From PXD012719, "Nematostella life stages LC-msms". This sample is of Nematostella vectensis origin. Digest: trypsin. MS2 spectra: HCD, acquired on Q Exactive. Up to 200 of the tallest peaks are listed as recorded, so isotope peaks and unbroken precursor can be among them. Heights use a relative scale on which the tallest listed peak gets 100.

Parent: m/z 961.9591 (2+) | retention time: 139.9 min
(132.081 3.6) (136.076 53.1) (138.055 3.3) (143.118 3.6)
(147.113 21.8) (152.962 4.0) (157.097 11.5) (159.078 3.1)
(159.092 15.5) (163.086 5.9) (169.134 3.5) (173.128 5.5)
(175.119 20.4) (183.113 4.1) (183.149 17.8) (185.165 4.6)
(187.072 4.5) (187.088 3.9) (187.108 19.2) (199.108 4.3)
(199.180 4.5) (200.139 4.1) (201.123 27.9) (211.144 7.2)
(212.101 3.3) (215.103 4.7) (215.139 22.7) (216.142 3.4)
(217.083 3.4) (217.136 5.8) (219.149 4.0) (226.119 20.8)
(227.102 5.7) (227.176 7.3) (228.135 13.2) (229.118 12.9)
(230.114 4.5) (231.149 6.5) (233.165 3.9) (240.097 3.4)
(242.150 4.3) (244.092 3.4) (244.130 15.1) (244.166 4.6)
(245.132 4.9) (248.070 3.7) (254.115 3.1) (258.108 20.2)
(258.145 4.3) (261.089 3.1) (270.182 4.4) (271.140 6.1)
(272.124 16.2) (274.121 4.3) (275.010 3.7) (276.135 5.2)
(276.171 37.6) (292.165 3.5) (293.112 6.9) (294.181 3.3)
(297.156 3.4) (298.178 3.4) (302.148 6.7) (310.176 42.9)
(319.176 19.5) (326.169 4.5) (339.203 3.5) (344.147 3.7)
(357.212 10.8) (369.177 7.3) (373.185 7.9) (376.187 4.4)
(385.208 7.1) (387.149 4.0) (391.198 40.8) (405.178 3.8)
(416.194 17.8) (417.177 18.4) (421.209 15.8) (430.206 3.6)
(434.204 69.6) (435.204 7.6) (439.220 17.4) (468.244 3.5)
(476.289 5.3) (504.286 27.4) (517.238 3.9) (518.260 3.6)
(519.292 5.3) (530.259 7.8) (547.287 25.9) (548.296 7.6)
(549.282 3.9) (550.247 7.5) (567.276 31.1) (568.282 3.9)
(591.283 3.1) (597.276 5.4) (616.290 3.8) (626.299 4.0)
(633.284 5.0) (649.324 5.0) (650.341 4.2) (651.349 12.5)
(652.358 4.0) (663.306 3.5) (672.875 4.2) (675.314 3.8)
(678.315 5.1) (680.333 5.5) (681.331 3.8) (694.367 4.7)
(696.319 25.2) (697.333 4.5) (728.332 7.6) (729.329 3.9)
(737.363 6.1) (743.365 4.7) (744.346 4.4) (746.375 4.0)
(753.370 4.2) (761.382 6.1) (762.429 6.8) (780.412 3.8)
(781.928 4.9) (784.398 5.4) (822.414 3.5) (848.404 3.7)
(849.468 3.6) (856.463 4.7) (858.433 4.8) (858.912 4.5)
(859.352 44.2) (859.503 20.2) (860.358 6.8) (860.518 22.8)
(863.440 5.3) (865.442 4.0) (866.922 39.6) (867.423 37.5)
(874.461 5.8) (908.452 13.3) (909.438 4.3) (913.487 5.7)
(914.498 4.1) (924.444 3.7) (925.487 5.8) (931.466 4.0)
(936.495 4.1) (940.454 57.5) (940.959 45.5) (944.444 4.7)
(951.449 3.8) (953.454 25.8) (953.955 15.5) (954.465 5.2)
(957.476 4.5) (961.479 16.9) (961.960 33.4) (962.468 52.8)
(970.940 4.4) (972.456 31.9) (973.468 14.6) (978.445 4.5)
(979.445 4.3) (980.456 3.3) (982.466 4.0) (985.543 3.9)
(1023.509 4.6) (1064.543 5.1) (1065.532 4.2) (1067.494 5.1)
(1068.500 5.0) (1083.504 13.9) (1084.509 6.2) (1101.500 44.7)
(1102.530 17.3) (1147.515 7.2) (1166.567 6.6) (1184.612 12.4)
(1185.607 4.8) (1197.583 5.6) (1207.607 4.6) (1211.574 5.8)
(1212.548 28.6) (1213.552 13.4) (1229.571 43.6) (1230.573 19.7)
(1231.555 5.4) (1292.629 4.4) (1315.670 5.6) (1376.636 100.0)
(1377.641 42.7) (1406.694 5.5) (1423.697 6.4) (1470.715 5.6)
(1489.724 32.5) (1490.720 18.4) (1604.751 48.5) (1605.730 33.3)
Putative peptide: (+43.01)-FKDIFQEIYEQEYK [good]
Molecular formula: C90H127N19O28
Theoretical neutral mass: 1921.9098 Da
Matched intensity: 52%
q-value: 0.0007
From protein: Isocitrate dehydrogenase [NADP] (NEMVEDRAFT_v1g185113, A7S378)
Position in protein: 222-235
Order not fixed by the main ion series: none
Peak assignments:
Y immonium	136.076
y1	147.113
a1	163.086
DI-CO internal	201.123
DI internal	229.118
QE-CO internal	230.114
QE-H2O internal	240.097
KD internal	244.130
KD internal+i	245.132
QE internal	258.108
FQ internal	276.135
y2-H2O	292.165
YE internal	293.112
b2-NH3	302.148
y2	310.176
b2	319.176
KDI internal	357.212
DIF internal	376.187
EQE internal	387.149
FQE internal	405.178
b3-H2O	416.194
b3-NH3	417.177
y3-H2O	421.209
b3	434.204
b3+i	435.204
y3	439.220
IFQE internal	518.260
a4	519.292
b4-NH3	530.259
b4	547.287
y4-NH3	550.247
y4	567.276
y4+i	568.282
y5-H2O	678.315
b5	694.367
y5	696.319
b6	822.414
y13^2	866.922
y13^2+i	867.423
b7	951.449
precursor-NH3^2	953.454
precursor-NH3^2+i	953.955
precursor-NH3^2+2i	954.465
precursor^2	961.960
precursor^2+i	962.468
y7	972.456
b8	1064.543
y8-H2O	1083.504
y8-H2O+i	1084.509
y8	1101.500
y9-H2O	1211.574
y9-NH3	1212.548
y9-NH3+i	1213.552
y9	1229.571
y9+i	1230.573
y10	1376.636
y10+i	1377.641
y11	1489.724
y11+i	1490.720
y12	1604.751